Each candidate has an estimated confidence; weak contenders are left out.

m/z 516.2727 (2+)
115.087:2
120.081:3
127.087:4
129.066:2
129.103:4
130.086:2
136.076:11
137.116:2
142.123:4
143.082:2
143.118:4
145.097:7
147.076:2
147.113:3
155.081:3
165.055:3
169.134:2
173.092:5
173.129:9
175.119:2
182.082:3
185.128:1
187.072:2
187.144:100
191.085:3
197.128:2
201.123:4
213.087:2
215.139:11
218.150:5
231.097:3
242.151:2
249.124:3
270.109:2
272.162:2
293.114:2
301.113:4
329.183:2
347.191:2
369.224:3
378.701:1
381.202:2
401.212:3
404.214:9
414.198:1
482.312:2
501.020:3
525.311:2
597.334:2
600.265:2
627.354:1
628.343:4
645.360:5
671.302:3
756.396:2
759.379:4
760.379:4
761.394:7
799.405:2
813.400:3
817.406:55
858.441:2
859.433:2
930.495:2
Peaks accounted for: 147.113 (y1); 218.150 (y2); 347.191 (y3); 404.214 (y4); 645.360 (y6); 760.379 (y7); 817.406 (y8); 930.495 (y9); 215.139 (b2); 272.162 (b3); 628.343 (b6); 129.103 (y1-H2O); 130.086 (y1-NH3); 201.123 (y2-NH3); 329.183 (y3-H2O); 627.354 (y6-H2O); 799.405 (y8-H2O); 197.128 (b2-H2O); 187.144 (a2); 187.072 (GE internal); 242.151 (QL internal); 301.113 (GDQ internal); 414.198 (IGDQ internal)
Possible sequences: {"TIGDQLGEAK": 0.99}
Monoisotopic mass: 1030.5295 Da
Mass error: +1.3 ppm
Cleavages seen: 8 of 9
Protein: G-protein-signaling modulator 2 (GPSM2, P81274)
Position in protein: 94-103
Order not fixed by the main ion series: Q5-L6

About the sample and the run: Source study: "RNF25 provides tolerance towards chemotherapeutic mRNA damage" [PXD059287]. The sample derives from Homo sapiens. Conditions of this sample: strain: HAP1; material: cells; dose: 5 µM; time: 4 hours; extract: diGly (ubiquitin remnant) peptide enrichment. The proteins had been digested by trypsin. How were the spectra acquired? On Q Exactive Plus, using HCD.